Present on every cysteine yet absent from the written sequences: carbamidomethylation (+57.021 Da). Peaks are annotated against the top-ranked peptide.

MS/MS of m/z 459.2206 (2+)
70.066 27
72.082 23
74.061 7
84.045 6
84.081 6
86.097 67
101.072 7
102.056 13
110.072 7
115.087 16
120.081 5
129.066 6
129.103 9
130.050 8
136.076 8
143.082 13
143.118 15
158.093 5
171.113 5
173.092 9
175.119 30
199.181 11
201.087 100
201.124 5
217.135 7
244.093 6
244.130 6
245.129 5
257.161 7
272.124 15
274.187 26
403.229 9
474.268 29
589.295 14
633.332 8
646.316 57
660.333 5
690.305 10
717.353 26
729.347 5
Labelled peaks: 175.119 (y1), 646.316 (y6), 717.353 (y7), 201.087 (b2), 272.124 (b3), 158.093 (y1-NH3), 102.056 (a1), 173.092 (a2), 244.130 (a3), 115.087 (AA-CO internal), 143.082 (AA internal), 84.045 (E-H2O immonium)
Matches:
1. EAAAAEEAR: 0.90
PTMs: none
Theoretical neutral mass: 916.4250 Da
Mass error: +1.8 ppm
Intensity explained: 46%
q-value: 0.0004
Organism: Myxococcus xanthus
Precursor neutral mass: 916.427 Da
Order not shown by the fragments: E1-A2, A4-A8

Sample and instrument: The specimen is from Myxococcus xanthus DK 1622. Sample details: strain: DK1622 derivative. The proteins were cleaved with trypsin. Run on Q Exactive.